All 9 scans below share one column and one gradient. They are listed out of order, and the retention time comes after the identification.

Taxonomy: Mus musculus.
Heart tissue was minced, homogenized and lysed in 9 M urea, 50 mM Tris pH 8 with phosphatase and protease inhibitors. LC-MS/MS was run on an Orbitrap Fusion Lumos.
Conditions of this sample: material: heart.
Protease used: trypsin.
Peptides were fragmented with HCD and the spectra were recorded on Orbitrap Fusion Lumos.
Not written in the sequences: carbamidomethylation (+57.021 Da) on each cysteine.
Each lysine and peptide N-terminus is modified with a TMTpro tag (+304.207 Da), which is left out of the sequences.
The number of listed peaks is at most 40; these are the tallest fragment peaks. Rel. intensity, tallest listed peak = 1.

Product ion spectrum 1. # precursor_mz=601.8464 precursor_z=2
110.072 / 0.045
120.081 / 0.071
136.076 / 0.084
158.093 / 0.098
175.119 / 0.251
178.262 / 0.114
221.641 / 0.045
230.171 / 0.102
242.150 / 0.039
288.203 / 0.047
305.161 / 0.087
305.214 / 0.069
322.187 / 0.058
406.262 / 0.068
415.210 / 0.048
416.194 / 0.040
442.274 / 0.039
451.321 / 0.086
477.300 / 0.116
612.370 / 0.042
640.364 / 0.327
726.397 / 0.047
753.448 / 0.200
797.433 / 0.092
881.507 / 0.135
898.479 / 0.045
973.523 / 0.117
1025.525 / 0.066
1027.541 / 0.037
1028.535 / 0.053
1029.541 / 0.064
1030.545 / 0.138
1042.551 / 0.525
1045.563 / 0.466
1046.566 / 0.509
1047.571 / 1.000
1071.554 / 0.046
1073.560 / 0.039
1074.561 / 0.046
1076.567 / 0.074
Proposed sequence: TAYLQFR
Certainty: confident, 99%
Also possible: none
Matched peaks:
120.081 imm. F
136.076 imm. Y
158.093 y1-NH3
175.119 y1
305.161 y2-NH3
305.214 cleaved tag
322.187 y2
406.262 b1
477.300 b2
612.370 a3
640.364 b3
726.397 y5
753.448 b4
797.433 y6
881.507 b5
Retention time: 52.2 min

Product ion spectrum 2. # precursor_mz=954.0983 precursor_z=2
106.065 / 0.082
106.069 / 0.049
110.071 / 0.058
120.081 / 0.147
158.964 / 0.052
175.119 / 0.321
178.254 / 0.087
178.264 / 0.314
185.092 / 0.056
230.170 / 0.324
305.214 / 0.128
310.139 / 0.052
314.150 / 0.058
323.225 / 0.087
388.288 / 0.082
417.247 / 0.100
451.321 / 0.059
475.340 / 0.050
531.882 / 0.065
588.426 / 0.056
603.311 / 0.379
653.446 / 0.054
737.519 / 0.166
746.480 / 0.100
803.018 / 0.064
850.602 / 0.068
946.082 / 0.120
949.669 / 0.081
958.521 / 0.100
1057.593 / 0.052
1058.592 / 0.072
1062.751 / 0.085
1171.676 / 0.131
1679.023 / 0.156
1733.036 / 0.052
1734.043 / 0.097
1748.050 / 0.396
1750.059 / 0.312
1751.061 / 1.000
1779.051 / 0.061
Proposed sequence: KLVILEGELER
Certainty: confident, 99%
Also possible: none
Matched peaks:
175.119 y1
305.214 cleaved tag
417.247 y3
588.426 b5²⁺
603.311 y5
737.519 b1
850.602 b2
949.669 b3
958.521 y8
1057.593 y9
1062.751 b4
Retention time: 73.8 min

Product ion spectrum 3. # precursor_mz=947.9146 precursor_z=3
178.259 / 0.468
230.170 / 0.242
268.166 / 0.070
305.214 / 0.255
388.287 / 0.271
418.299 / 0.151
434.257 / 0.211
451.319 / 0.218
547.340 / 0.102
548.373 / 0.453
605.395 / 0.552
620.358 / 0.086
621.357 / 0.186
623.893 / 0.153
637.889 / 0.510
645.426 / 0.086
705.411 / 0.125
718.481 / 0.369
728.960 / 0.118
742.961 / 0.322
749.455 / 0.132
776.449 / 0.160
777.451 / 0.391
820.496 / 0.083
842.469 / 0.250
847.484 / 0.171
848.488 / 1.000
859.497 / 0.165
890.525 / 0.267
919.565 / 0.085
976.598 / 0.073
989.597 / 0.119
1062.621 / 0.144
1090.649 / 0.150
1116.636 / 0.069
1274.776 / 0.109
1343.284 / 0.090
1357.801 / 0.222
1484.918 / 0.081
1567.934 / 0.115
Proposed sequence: EIGTHKPLPGITVGDIGPK
Certainty: fairly confident, 90%
Also possible: none
Matched peaks:
268.166 internal LPG
305.214 cleaved tag
434.257 b1
451.319 y1
547.340 b2
548.373 y2
605.395 y3
637.889 b6²⁺
705.411 b4
718.481 y4
742.961 b8²⁺
842.469 b5
890.525 y6
976.598 b13²⁺
989.597 y7
1062.621 b15²⁺
1090.649 y8
1274.776 b6
1357.801 y11
1484.918 b8
1567.934 y13
Retention time: 63.2 min

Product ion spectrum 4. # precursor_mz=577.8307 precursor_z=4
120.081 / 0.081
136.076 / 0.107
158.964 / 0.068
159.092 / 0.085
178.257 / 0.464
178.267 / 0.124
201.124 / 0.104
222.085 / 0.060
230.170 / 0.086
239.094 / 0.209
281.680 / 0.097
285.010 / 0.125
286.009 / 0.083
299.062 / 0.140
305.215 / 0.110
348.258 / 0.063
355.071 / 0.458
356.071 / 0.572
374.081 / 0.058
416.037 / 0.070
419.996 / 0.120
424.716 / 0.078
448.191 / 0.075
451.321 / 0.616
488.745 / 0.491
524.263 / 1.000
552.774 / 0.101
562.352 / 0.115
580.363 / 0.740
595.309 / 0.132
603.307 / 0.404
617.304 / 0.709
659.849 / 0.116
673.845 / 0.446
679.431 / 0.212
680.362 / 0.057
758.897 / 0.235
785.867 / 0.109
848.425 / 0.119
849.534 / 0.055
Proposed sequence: YGEGHQAWIIGIVEK
Certainty: confident, 99%
Also possible: none
Matched peaks:
136.076 imm. Y
159.092 imm. W
281.680 y2-H2O²⁺
305.215 cleaved tag
424.716 b5²⁺
451.321 y1
488.745 b6²⁺
524.263 b7²⁺
562.352 y2-H2O
580.363 y2
617.304 b8²⁺
673.845 b9²⁺
679.431 y3
758.897 b11²⁺
848.425 b5
849.534 y5
Retention time: 79.2 min

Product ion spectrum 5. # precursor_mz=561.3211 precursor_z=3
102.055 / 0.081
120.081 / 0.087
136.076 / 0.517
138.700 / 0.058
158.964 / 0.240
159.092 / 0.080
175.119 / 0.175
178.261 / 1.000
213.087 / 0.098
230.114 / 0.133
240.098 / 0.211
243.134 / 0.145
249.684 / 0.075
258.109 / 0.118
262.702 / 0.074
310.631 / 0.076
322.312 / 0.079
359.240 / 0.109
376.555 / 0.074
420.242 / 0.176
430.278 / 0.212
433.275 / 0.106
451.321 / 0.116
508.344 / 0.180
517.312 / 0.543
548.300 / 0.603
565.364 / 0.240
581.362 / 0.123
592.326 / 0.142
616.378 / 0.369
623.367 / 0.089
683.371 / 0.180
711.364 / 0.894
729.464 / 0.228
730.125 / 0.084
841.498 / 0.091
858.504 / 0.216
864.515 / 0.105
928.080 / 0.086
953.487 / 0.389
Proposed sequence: DQYLELVSAALR
Certainty: confident, 99%
Also possible: none
Matched peaks:
102.055 imm. E
136.076 imm. Y
175.119 y1
230.114 internal SAA
243.134 internal LE
359.240 y3
420.242 b1
430.278 y4
517.312 y5
548.300 b2
616.378 y6
683.371 a3
711.364 b3
729.464 y7
858.504 y8
953.487 b5
Retention time: 97.3 min

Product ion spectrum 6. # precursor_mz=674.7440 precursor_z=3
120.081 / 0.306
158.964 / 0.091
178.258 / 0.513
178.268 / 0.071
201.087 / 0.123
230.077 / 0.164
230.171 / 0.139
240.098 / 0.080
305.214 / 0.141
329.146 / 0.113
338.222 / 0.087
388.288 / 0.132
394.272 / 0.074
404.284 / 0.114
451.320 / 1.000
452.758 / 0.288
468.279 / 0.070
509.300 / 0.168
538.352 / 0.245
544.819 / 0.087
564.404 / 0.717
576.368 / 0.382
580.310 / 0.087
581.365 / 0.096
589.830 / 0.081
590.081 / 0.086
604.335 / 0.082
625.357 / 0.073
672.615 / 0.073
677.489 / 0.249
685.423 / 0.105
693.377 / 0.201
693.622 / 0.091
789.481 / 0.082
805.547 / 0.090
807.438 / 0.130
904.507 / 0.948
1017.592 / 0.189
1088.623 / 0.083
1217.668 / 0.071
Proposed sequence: VTAVNDIAEQLLK
Certainty: confident, 99%
Also possible: none
Matched peaks:
201.087 internal AE
230.077 internal ND
305.214 cleaved tag
329.146 internal VND
404.284 b1
451.320 y1
564.404 y2
576.368 b3
677.489 y3
789.481 b5
805.547 y4
904.507 b6
1017.592 b7
1088.623 b8
1217.668 b9
Retention time: 99.7 min

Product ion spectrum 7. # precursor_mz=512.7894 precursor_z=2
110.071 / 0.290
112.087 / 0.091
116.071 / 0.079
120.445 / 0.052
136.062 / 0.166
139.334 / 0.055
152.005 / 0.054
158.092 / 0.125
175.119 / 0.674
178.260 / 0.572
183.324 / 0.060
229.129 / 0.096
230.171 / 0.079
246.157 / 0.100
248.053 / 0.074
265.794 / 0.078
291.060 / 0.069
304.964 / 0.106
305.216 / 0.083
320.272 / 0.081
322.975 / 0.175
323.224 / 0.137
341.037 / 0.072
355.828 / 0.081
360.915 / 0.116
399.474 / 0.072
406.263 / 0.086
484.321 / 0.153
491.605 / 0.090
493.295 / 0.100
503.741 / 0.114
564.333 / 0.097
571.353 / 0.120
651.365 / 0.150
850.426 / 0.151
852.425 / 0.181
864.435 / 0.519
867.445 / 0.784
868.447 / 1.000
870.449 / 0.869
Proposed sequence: TSASQAR
Certainty: confident, 98%
Also possible: none
Matched peaks:
112.087 imm. R-NH3
158.092 y1-NH3
175.119 y1
229.129 y2-NH3
246.157 y2
305.216 cleaved tag
406.263 b1
493.295 b2
564.333 b3
651.365 b4
Retention time: 9.3 min

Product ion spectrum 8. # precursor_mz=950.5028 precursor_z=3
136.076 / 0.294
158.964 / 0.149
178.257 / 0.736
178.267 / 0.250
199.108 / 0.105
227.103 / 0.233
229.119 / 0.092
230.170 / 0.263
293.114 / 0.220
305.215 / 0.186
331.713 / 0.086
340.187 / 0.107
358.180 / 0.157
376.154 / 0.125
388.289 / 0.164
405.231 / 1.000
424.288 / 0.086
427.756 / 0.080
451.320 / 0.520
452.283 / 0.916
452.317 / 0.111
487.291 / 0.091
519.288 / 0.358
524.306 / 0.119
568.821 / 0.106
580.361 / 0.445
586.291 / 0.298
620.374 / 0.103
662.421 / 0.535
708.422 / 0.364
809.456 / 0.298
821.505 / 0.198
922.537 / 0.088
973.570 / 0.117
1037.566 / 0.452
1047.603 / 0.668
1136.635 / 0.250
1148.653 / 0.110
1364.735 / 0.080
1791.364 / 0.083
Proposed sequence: FPLM(+15.99)LDVYELCTPELQEK
Certainty: confident, 99%
Also possible: none
Matched peaks:
136.076 imm. Y
199.108 internal TP
227.103 internal PE
229.119 internal LD
293.114 internal YE
305.215 cleaved tag
340.187 internal PEL
358.180 internal PLM(+15.99)
376.154 internal M(+15.99)LD
424.288 a1
451.320 y1
452.283 b1
524.306 y6²⁺
580.361 y2
586.291 internal PLM(+15.99)LD
662.421 b3
708.422 y3
809.456 b4
821.505 y4
922.537 b5
973.570 b6-CH4SO
1037.566 b6
1047.603 y6
1136.635 b7
1148.653 y7
1364.735 b9-CH4SO
Retention time: 107.6 min

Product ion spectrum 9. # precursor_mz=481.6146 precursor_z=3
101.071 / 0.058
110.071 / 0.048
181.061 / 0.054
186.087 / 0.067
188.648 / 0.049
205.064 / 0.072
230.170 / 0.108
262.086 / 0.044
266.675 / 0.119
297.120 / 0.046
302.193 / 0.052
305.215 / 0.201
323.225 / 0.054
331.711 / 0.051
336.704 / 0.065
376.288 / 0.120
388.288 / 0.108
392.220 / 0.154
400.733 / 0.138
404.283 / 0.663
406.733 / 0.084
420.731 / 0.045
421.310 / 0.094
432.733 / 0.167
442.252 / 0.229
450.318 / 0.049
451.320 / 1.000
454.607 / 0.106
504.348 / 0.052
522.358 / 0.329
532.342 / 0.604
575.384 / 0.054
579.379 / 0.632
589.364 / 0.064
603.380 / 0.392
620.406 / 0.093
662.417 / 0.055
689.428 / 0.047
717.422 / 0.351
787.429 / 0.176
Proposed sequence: VQANM(+15.99)GAK
Certainty: confident, 99%
Also possible: none
Matched peaks:
101.071 imm. Q
186.087 internal AN
205.064 internal M(+15.99)G
262.086 internal NM(+15.99)
305.215 cleaved tag
376.288 a1
404.283 b1
420.731 y5²⁺
451.320 y1
504.348 a2
522.358 y2
532.342 b2
575.384 a3
579.379 y3
603.380 b3
662.417 y4-CH4SO
689.428 a4
717.422 b4
Retention time: 19.5 min